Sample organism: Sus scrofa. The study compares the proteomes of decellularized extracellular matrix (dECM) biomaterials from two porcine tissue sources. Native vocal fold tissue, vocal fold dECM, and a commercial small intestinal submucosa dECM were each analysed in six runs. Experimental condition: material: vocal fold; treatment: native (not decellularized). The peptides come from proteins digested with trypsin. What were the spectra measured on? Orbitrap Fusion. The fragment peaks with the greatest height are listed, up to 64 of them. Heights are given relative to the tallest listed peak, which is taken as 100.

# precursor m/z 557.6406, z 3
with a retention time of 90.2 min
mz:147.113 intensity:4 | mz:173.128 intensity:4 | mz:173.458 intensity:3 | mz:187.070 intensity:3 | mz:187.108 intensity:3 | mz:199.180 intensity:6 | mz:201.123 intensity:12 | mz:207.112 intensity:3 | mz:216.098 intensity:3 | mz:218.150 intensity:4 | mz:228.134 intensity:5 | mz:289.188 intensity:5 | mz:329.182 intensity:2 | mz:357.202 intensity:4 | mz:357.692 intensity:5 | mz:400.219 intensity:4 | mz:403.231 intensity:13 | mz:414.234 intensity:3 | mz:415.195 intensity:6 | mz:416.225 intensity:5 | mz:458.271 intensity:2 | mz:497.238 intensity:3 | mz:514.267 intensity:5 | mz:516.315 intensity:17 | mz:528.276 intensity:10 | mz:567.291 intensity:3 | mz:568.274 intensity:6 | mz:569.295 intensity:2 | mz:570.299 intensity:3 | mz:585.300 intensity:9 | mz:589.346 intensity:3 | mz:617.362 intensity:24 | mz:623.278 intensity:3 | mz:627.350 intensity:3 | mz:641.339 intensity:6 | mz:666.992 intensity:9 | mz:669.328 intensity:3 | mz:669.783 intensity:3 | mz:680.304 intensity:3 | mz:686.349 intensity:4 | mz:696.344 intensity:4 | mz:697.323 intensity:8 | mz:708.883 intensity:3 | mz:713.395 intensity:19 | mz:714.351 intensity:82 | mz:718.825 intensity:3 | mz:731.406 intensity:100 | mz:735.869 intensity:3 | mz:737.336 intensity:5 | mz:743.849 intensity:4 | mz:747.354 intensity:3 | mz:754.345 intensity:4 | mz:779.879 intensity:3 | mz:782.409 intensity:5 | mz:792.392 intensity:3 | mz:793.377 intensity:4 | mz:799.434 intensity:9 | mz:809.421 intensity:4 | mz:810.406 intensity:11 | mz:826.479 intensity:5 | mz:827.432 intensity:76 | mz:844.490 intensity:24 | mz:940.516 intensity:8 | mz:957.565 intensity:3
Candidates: {"K[+58.0055]NNLGELINTLNAAK": "75%"}
Precursor neutral mass: 1669.900 Da
Peaks accounted for: y1 at 147.113 | int(GE) at 187.070 | y2-NH3 at 201.123 | int(NT) at 216.098 | y2 at 218.150 | int(NL) at 228.134 | y3 at 289.188 | int(INT) at 329.182 | y7-H2O²⁺ at 357.202 | y7-NH3²⁺ at 357.692 | int(TLNA) at 400.219 | y4 at 403.231 | y8-NH3²⁺ at 414.234 | b3 at 415.195 | y5 at 516.315 | b4 at 528.276 | b5-H2O at 567.291 | b5-NH3 at 568.274 | b10-H2O²⁺ at 569.295 | b5 at 585.300 | y6 at 617.362 | a6 at 686.349 | b6-NH3 at 697.323 | y7-H2O at 713.395 | b6 at 714.351 | y7 at 731.406 | a7 at 799.434 | b7-H2O at 809.421 | b7-NH3 at 810.406 | y8-H2O at 826.479 | b7 at 827.432 | y8 at 844.490 | b8 at 940.516 | y9 at 957.565